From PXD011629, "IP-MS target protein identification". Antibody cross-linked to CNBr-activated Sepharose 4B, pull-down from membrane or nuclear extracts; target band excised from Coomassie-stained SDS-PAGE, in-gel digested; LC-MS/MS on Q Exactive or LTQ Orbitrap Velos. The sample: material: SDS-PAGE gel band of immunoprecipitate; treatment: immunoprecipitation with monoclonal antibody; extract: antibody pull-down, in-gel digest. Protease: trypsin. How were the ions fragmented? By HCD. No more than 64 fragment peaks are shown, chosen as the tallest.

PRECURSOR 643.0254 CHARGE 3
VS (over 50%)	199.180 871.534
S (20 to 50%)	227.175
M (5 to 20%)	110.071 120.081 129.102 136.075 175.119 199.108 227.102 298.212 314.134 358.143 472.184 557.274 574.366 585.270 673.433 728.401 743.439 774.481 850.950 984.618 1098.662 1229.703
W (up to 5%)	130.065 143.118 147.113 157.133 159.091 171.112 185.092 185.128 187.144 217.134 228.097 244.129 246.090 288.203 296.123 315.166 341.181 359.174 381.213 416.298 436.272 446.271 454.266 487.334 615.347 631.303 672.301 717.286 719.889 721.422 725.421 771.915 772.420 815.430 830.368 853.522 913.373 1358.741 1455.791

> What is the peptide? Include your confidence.
1. IIASSPEMNLPTVSALRK (very high)

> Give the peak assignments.
y1-H2O at 129.102, y1 at 147.113, internal IA-CO at 157.133, internal PT-CO at 171.112, internal SP at 185.092, internal IA at 185.128, internal PT at 199.108, a2 at 199.180, internal PE at 227.102, b2 at 227.175, internal MN at 246.090, internal SPE-H2O at 296.123, b3 at 298.212, internal SPE at 314.134, internal PEM at 358.143, internal MNL at 359.174, y3 at 416.298, y8²⁺ at 436.272, b5-H2O at 454.266, internal PEMN at 472.184, y4 at 487.334, y5 at 574.366, internal PEMNL at 585.270, y11²⁺ at 615.347, y6 at 673.433, y13-NH3²⁺ at 719.889, y13²⁺ at 728.401, y14²⁺ at 771.915, y14²⁺+i at 772.420, y7 at 774.481, y15²⁺ at 815.430, y16²⁺ at 850.950, y8-H2O at 853.522, y8 at 871.534, y9 at 984.618, y10 at 1098.662, y11 at 1229.703, y12 at 1358.741, y13 at 1455.791

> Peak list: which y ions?
y1, y3, y4, y5, y6, y7, y8, y9, y10, y11, y12, y13, y14, y15 and y16.

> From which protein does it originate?
Pyrroline-5-carboxylate reductase 2 (PYCR2, Q96C36, Homo sapiens), residues 30 to 47.

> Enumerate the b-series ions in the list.
b2 and b3.

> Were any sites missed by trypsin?
The chain stayed uncut after R17, which makes 1.